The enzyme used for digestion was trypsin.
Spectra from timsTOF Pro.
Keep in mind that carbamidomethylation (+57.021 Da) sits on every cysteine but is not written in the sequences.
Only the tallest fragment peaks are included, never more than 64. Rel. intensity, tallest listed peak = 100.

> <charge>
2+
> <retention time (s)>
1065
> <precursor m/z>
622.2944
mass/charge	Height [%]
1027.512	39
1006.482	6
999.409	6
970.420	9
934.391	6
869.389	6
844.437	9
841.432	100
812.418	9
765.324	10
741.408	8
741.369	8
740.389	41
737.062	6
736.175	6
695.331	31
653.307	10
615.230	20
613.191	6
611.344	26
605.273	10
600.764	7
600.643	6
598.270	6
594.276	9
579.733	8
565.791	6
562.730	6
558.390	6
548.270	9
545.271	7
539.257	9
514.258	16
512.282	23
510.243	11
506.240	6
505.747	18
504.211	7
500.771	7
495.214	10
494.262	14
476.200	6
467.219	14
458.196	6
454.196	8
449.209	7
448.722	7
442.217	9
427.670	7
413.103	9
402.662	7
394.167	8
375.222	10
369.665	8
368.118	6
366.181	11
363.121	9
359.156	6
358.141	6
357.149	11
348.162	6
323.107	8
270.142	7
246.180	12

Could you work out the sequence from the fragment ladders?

A neutral mass of 1242.574 Da follows from the precursor at m/z 622.2944 with charge 2+.

y-ion ladder, read starting at the C-terminus, from H2O plus a proton (19.018):
y2 246.180: +227.162 = a gap that may be K + V (this step gives no order)
y3 375.222: +129.042 = E
y4 512.282: +137.060 = H
y5 611.344: +99.062 = V
y6 740.389: +129.045 = E
y7 841.432: +101.043 = T
y8 1027.512: +186.080 = W
Whole peptide (MH+) minus the last y ion: 216.07 = a gap that may be D + T, or E + S (this step gives no order)

The b series is read from the N-terminus and starts from a proton (1.007):
b? 504.211: +503.204 = an unread stretch
b? 869.389: +365.178 = an unread stretch
MH+ less water exceeds the last b ion by 356.18, corresponding to an unread stretch

From these steps alone: <gap 216.07>WTEVHE<gap 227.162>.

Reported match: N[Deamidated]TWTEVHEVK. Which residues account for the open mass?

- N[Deamidated]T: calculated 216.075, observed 216.07
- VK: calculated 227.163, observed 227.162
Calculated mass 1242.588 Da; observed 1242.574 Da.

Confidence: fairly high, 95%
Fragment assignments: 246.180 [y2]; 375.222 [y3]; 467.219 [internal TEVH]; 494.262 [y4-H2O]; 495.214 [internal EVHE]; 504.211 [b4]; 505.747 [y8-NH3++]; 512.282 [y4]; 514.258 [y8++]; 611.344 [y5]; 615.230 [b5-H2O]; 740.389 [y6]; 841.432 [y7]; 869.389 [b7]; 1027.512 [y8]